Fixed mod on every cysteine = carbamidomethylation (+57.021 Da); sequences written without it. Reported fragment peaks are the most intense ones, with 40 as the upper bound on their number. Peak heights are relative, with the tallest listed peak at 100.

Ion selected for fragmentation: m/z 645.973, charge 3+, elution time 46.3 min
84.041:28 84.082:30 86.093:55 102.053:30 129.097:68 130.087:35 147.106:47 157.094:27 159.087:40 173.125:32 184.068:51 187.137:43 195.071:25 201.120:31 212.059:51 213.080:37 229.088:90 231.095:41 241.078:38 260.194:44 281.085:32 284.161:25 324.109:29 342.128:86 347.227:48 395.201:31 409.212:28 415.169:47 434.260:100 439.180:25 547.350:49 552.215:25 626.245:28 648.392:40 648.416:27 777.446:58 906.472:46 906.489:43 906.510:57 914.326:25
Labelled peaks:
m/z 147.106: y1
m/z 260.194: y2
m/z 347.227: y3
m/z 434.260: y4
m/z 547.350: y5
m/z 648.392: y6
m/z 777.446: y7
m/z 906.472: y8
m/z 229.088: b2
m/z 415.169: b3
m/z 130.087: y1-17
m/z 212.059: b2-17
m/z 626.245: b6-17
m/z 914.326: b9-17
m/z 157.094: int GV
m/z 173.125: int LS-28
m/z 201.120: int LS
m/z 231.095: int ET
m/z 84.041: imm E-18
m/z 84.082: imm K-17
m/z 86.093: imm L/I
m/z 102.053: imm E
Peptide: NNWGNGCAGVEETLSSLK
Certainty: 0.99
Mods: only the fixed ones
Bond coverage: 10 of 17
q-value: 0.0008
Stretches of unproven order: G4-V10

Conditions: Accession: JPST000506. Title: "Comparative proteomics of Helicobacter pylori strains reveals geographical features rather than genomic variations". Conditions of this sample: organism: Helicobacter pylori. The protease here was trypsin.